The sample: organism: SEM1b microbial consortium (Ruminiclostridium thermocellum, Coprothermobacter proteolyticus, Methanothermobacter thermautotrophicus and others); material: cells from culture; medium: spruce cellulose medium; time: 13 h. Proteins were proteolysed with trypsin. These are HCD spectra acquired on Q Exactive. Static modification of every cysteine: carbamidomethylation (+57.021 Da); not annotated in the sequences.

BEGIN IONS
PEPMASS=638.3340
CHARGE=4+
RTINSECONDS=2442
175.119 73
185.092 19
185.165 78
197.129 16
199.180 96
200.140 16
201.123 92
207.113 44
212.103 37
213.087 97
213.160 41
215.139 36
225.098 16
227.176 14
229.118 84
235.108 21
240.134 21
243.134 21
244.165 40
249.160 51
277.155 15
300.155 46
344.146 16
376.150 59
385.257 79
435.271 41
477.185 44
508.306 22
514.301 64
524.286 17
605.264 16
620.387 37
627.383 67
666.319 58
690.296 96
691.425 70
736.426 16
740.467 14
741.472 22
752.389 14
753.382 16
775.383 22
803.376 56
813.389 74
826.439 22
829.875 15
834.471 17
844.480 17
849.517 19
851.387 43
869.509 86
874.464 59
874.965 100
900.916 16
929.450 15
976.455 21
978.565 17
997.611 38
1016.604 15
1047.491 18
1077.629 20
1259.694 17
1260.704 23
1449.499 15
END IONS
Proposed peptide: SHHN(deam)VGGLPDYIDFKEIIEPLR
Chance of being right: 0.98
Could also be: none
Modified residues: deamidation on N4; Molecular formula: C116H176N30O35; Calculated mass: 2549.2914 Da; Error: +6.1 ppm; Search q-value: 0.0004; Protein's organism: Acetivibrio thermocellus
Fragment annotation: y1 175.12, y3 385.26, y4 514.30, y5 627.38, y6 740.47, y7 869.51, y8 997.61, y10 1259.69, y14 2+ 874.46, b2 225.10, b4 477.19, b7 690.30, b8 803.38, b3-H2O 344.15, a8 775.38, int PDY 376.15, y14 2+ iso1 874.97, y10 iso1 1260.70